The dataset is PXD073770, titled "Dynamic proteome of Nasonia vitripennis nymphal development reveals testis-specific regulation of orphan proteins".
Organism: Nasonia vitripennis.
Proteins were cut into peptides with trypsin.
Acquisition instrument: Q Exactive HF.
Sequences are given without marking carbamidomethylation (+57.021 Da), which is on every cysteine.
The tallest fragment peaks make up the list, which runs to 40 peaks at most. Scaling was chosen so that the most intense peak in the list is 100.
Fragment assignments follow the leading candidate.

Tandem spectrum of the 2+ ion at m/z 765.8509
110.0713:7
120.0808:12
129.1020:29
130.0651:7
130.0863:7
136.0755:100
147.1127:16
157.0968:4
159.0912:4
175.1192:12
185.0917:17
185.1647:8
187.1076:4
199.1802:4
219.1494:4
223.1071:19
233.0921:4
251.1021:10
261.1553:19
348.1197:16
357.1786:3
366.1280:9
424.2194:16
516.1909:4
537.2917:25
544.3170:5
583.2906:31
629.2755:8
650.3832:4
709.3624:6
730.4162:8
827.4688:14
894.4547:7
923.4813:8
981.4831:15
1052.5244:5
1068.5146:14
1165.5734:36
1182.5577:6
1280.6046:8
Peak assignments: y1-H2O = 129.1020, y1-NH3 = 130.0863, Imm-Y = 136.0755, y1 = 147.1127, int PS-CO = 157.0968, int PS = 185.0917, a2 = 223.1071, b2-H2O = 233.0921, b2 = 251.1021, y2 = 261.1553, b3-H2O = 348.1197, b3 = 366.1280, y3 = 424.2194, int PSSED = 516.1909, y10++ = 583.2906, int PSSEDL = 629.2755, y5 = 650.3832, y7 = 894.4547, y8 = 981.4831, y9 = 1068.5146, y10 = 1165.5734, y11 = 1280.6046
Top candidate: YSDPSSEDLLYNK (very strong, 99%)
Monoisotopic mass: 1529.6886 Da
Precursor mass error: -0.9 ppm
Explained intensity: 74%
Bonds covered: 9 of 12
Organism: Nasonia vitripennis
Observed mass: 1529.687 Da
Stretches of unproven order: Y1-S2, E7-D8